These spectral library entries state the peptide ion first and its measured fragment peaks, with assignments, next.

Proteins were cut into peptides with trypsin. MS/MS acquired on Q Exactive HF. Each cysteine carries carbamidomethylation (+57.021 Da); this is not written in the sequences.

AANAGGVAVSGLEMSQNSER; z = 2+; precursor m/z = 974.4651
136.0755 4
143.0813 4 b2
158.0914 3 y1-17
175.1187 21 y1
186.0872 14 int(AN)
197.1290 4
211.8287 13
228.1325 4 int(GVA)
257.1243 27 b3
257.1524 3
269.1247 4
283.1375 4
285.1549 5 int(AGGV)
297.1190 3
300.1271 6 int(NAGG)
300.1621 3 a4
311.1715 9
326.1447 4
328.1608 10 b4
328.1992 4
354.1393 15
356.1935 4
368.1555 3 b5-17
380.1558 4
397.1835 4
425.1772 15 b6-17
425.2244 4
439.2286 4
453.2079 17
470.2339 5
479.2238 3
496.2478 15
506.2375 5
513.2723 5 a7
524.2446 33 b7-17
529.5251 3
541.2682 3 b7
595.2758 18
612.3074 6 b8
623.3152 3
694.3574 3 b9-17
709.3473 3
720.3257 23 y6
805.3170 6
851.1981 3
851.3632 23 y7
893.4052 3
929.5655 3
980.4055 21 y8
1093.4927 6 y9
1150.5125 41 y10
1220.5276 6 y11-17
1237.5437 100 y11
1319.5856 3 y12-17
1336.6143 47 y12
1389.6414 4 y13-18
1390.6139 4 y13-17
1407.6512 72 y13
1408.2787 4
1507.7341 5
1563.7197 10
1620.7708 24 y16
1621.7517 16 y16 M+1
1622.7336 3 y16 M+2
Probability correct: 99%